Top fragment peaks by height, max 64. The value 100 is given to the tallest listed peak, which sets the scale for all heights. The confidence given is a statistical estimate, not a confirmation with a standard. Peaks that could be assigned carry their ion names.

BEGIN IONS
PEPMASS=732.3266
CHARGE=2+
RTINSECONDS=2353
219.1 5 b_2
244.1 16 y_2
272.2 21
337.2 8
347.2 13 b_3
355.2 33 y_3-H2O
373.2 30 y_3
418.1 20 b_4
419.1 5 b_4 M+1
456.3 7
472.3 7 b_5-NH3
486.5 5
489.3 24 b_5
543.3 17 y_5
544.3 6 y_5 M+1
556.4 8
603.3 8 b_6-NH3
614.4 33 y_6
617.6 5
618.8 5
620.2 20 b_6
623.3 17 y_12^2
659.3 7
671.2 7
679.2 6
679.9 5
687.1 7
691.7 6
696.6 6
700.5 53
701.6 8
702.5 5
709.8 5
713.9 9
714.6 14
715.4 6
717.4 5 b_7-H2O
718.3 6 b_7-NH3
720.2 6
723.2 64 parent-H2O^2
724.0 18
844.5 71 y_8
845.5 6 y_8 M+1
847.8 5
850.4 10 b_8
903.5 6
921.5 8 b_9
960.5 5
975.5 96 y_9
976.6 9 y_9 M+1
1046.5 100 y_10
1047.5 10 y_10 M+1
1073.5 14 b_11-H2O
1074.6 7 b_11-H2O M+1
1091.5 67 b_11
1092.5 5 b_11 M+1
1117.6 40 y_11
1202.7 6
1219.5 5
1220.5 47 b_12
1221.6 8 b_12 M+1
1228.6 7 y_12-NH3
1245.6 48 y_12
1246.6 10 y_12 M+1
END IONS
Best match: AM(+15.99)QAAMDDAGIEPK (high)
PTMs: oxidation on M2
Precursor mass error: -3.1 ppm
Explained intensity: 78%
Bond coverage: 9 of 13
Neutral mass: 1462.639 Da

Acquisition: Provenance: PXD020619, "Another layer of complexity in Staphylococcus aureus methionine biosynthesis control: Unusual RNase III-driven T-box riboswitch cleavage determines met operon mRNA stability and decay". Organism(s): Staphylococcus aureus subsp. aureus str. Newman. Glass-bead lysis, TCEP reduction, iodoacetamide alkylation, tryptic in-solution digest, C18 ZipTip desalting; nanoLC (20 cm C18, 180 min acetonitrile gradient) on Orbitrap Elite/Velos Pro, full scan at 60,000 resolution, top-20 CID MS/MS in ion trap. Sample conditions: strain: Newman; material: cells; medium: chemically defined medium without methionine; treatment: methionine addition after methionine deprivation; dose: 10 mM methionine; time: 60 min after methionine addition; method: Orbitrap Elite, label-free. Cleavage enzyme: trypsin. Fragmentation | CID. Expect fragment mass errors of up to 0.5 m/z.